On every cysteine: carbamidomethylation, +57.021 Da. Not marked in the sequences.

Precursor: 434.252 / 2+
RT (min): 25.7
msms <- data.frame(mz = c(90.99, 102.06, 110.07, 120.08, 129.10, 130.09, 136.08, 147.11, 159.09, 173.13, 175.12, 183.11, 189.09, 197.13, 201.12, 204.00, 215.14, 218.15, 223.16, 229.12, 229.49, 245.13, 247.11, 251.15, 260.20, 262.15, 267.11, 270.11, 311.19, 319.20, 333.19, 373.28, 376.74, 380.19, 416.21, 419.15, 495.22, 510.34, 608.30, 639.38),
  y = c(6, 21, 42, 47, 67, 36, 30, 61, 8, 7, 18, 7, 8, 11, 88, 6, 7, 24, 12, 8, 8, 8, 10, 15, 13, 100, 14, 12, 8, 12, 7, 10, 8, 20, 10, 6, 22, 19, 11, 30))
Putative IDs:
1) DLEHILK (confidence 99%)
Modified residues: none; Chemical formula: C39H66N10O12; Calculated monoisotopic mass: 866.4862 Da; Precursor neutral mass: 866.489 Da; Order not fixed by the main ion series: none
Interpreted peaks:
* 147.11 = y1
* 260.20 = y2
* 373.28 = y3
* 510.34 = y4
* 639.38 = y5
* 376.74 = y6++
* 229.12 = b2
* 495.22 = b4
* 608.30 = b5
* 129.10 = y1-H2O
* 130.09 = y1-NH3
* 311.19 = y5-H2O++
* 201.12 = a2
* 223.16 = int HI-CO
* 251.15 = int HI
* 267.11 = int EH
* 380.19 = int LEH
* 102.06 = Imm-E
* 110.07 = Imm-H

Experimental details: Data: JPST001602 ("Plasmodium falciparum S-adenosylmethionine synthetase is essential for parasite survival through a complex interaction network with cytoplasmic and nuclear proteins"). The sample: organism: Plasmodium falciparum; strain: NF54; extract: streptavidin pull-down of biotinylated proteins; method: nanoLC-MS/MS Orbitrap Exploris 480 DDA positive mode. Enzymatic digestion was performed using trypsin. Fragmentation: HCD.